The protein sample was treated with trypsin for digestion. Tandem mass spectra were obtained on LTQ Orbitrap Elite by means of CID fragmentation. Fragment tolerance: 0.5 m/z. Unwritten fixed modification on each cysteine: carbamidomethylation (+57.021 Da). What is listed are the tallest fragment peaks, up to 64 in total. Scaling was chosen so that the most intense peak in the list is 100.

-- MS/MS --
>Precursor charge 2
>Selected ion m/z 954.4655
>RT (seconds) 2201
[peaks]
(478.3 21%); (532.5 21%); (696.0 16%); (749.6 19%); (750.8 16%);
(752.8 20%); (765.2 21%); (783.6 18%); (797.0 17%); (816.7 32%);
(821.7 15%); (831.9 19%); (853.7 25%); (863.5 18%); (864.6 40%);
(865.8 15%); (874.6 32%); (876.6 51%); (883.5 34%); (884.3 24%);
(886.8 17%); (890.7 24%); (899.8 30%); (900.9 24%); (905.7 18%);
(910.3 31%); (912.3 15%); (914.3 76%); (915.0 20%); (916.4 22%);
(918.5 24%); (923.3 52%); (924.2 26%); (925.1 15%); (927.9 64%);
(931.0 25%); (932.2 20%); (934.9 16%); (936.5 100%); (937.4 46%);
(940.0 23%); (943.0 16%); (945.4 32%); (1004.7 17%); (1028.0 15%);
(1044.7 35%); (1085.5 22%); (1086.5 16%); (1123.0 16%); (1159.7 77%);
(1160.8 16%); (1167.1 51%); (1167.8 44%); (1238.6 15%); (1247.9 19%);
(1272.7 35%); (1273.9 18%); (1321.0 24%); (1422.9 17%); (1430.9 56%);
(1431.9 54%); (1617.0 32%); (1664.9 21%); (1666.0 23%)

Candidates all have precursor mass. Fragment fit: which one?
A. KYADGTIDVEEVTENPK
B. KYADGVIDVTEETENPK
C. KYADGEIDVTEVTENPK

Which one? A, KYADGTIDVEEVTENPK. Matched b and y ions: 13 for A, 6 for B and 7 for C.

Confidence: 0.99
Peak labels: 1159.7 y10 | 1430.9 y13 | 1431.9 y13 isotope | 864.6 b8 | 1272.7 y11 | 1044.7 y9 | 816.7 y7 | 1617.0 y15 | 890.7 y16^2 | 1666.0 b15 isotope | 1664.9 b15 | 478.3 b4 | 749.6 b7 | 1273.9 y11 isotope | 1160.8 y10 isotope | 865.8 b8 isotope